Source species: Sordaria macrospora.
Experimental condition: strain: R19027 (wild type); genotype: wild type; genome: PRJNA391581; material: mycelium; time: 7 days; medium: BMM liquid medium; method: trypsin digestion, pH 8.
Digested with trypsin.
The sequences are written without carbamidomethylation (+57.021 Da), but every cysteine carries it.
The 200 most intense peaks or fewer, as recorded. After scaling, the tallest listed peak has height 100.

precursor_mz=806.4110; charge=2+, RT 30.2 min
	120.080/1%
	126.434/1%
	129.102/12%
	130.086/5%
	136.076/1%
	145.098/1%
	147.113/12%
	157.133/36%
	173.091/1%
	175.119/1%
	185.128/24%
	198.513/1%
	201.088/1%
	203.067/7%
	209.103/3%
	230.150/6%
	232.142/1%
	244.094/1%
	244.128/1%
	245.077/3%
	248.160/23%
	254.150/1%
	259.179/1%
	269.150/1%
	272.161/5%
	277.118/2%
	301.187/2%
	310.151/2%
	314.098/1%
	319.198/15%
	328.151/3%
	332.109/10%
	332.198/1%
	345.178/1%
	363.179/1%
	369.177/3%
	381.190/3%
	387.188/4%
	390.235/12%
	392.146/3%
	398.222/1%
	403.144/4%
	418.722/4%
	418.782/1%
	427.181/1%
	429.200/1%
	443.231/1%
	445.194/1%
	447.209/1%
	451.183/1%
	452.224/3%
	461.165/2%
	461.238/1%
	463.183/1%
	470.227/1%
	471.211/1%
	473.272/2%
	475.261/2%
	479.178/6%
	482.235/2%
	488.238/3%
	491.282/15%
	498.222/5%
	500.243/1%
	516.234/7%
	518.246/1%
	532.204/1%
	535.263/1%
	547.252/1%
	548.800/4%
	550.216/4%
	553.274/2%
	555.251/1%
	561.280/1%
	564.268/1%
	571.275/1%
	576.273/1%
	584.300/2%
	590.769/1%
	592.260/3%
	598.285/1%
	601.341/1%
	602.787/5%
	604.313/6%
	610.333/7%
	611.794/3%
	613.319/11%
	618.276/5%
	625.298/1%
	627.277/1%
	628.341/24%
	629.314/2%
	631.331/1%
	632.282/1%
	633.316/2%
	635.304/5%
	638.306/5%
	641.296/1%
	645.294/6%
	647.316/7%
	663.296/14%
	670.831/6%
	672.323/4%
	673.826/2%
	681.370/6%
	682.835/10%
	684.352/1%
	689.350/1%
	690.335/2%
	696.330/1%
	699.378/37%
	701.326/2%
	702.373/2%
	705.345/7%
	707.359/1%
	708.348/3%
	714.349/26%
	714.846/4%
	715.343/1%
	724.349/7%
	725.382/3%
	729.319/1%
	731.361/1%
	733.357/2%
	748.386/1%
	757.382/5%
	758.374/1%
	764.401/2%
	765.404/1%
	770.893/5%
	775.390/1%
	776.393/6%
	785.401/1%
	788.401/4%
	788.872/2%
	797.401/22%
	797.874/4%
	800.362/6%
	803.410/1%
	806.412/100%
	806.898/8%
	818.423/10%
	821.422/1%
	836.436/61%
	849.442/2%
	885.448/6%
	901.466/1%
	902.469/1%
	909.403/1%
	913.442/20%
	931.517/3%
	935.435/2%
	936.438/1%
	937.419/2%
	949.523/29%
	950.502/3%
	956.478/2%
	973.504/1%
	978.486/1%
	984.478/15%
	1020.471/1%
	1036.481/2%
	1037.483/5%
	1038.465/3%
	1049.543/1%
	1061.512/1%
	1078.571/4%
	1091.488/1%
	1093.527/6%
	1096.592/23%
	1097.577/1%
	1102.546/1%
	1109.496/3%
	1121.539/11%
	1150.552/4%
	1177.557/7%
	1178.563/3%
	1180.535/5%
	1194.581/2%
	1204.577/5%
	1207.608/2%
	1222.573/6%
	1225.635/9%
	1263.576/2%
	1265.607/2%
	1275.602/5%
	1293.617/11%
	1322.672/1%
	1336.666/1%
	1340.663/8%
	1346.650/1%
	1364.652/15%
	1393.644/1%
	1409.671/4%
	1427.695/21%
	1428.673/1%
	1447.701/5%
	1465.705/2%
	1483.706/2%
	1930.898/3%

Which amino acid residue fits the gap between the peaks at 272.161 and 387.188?
Gap 115.027: aspartate (D), residue mass 115.027.

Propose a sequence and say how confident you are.
ALSDEFLHAHTAATK (very strong)

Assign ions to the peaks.
120.080 -> immonium F, 129.102 -> y1-H2O, 130.086 -> y1-NH3, 145.098 -> internal TA-CO, 147.113 -> y1, 157.133 -> a2, 173.091 -> internal TA, 185.128 -> b2, 203.067 -> internal SD, 209.103 -> internal HA, 230.150 -> y2-H2O, 244.128 -> internal TAA, 245.077 -> internal DE, 248.160 -> y2, 254.150 -> b3-H2O, 272.161 -> b3, 277.118 -> internal EF, 301.187 -> y3-H2O, 310.151 -> internal AHT, 314.098 -> internal SDE-H2O, 319.198 -> y3, 332.109 -> internal SDE, 345.178 -> internal TAAT, 369.177 -> b4-H2O, 381.190 -> internal AHTA, 387.188 -> b4, 390.235 -> y4, 392.146 -> internal DEF, 398.222 -> internal FLH, 418.722 -> y8(2+), 445.194 -> internal LSDE, 447.209 -> internal HAHT, 473.272 -> y5-H2O, 475.261 -> y9(2+), 479.178 -> internal SDEF, 488.238 -> a5, 491.282 -> y5, 498.222 -> b5-H2O, 516.234 -> b5, 548.800 -> y10(2+), 602.787 -> b11-H2O(2+), 604.313 -> y11-H2O(2+), 610.333 -> y6-H2O, 611.794 -> b11(2+), 613.319 -> y11(2+), 628.341 -> y6, 635.304 -> a6, 638.306 -> b12-H2O(2+), 645.294 -> b6-H2O, 647.316 -> b12(2+), 663.296 -> b6, 670.831 -> y12(2+), 673.826 -> b13-H2O(2+), 681.370 -> y7-H2O, 682.835 -> b13(2+), 699.378 -> y7, 705.345 -> y13-H2O(2+), 714.349 -> y13(2+), 714.846 -> y13(2+) iso1, 715.343 -> y13(2+) iso2, 724.349 -> b14-H2O(2+), 733.357 -> b14(2+), 758.374 -> b7-H2O, 770.893 -> y14(2+), 797.401 -> precursor-H2O(2+), 806.412 -> precursor(2+), 818.423 -> y8-H2O, 836.436 -> y8, 885.448 -> a8, 913.442 -> b8, 931.517 -> y9-H2O, 949.523 -> y9, 956.478 -> a9, 984.478 -> b9, 1078.571 -> y10-H2O, 1096.592 -> y10, 1121.539 -> b10, 1204.577 -> b11-H2O, 1222.573 -> b11, 1225.635 -> y11, 1275.602 -> b12-H2O, 1293.617 -> b12, 1336.666 -> a13, 1340.663 -> y12, 1346.650 -> b13-H2O, 1364.652 -> b13, 1409.671 -> y13-H2O, 1427.695 -> y13, 1447.701 -> b14-H2O, 1465.705 -> b14

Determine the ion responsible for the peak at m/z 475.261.
Ion: y9(2+). m/z: 475.261. Corresponds to the last 9 residues (LHAHTAATK), charge 2+.

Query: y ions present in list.
y1, y2, y3, y4, y5, y6, y7, y8, y9, y10, y11, y12, y13 and y14.

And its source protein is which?
D-serine dehydratase-like domain-containing protein (SMACR_05804, A0A8S8ZMR6), residues 229 to 243.

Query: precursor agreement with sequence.
Theoretical m/z 806.4099; mass error +1.3 ppm.